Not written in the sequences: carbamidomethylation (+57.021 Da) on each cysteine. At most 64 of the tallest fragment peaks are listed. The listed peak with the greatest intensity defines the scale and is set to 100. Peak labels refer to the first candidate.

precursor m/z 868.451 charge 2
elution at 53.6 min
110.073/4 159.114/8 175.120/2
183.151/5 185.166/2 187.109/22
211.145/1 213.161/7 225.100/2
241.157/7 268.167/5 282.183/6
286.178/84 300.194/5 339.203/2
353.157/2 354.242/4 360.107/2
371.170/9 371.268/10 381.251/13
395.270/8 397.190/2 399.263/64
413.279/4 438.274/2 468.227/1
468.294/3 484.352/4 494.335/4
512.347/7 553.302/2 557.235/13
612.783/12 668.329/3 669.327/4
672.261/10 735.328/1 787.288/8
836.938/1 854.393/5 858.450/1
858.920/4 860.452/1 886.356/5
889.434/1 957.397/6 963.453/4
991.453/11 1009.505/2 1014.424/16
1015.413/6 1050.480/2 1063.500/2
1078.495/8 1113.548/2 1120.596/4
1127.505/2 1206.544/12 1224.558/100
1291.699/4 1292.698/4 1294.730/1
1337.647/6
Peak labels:
y3 +HSQ 371.17
y5 +GE 557.24
y6 +D 672.26
y7 +D 787.29
y8 +V 886.36
y9 +A 957.40
y10 +G 1014.42
y11 +L 1127.51
y12 +P 1224.56
y12(2+) 612.78
y13 +I 1337.65
y13(2+) 669.33
b2 +SV 187.11
b3 +V 286.18
b4 +L 399.26
b5 +I 512.35
y3-H2O 353.16
y12-H2O 1206.54
b3-H2O 268.17
b4-H2O 381.25
b5-H2O 494.34
a2 159.11
a4 371.27
a5 484.35
internal-IP-CO 183.15
internal-VL-CO 185.17
internal-IP 211.15
internal-VL 213.16
internal-HS 225.10
internal-PLGA 339.20
internal-PLGAV 438.27
internal-PLGAVD 553.30
immonium H 110.07
Assignment: SVVLIPLGAVDDGEHSQ (prob. 99%)
Mods: none
Monoisotopic mass: 1734.8788 Da
Explained intensity: 80%
Bonds covered: 12 of 16
Source protein: Beta-Ala-His dipeptidase (CNDP1, Q96KN2)
Protein positions: 464-480
Organism: Homo sapiens
Measured neutral mass: 1734.887 Da
Residues whose order the peaks leave open: S1-V2, G13-E14, H15-Q17

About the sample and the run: The origin of the sample is Homo sapiens. Fragmented using HCD.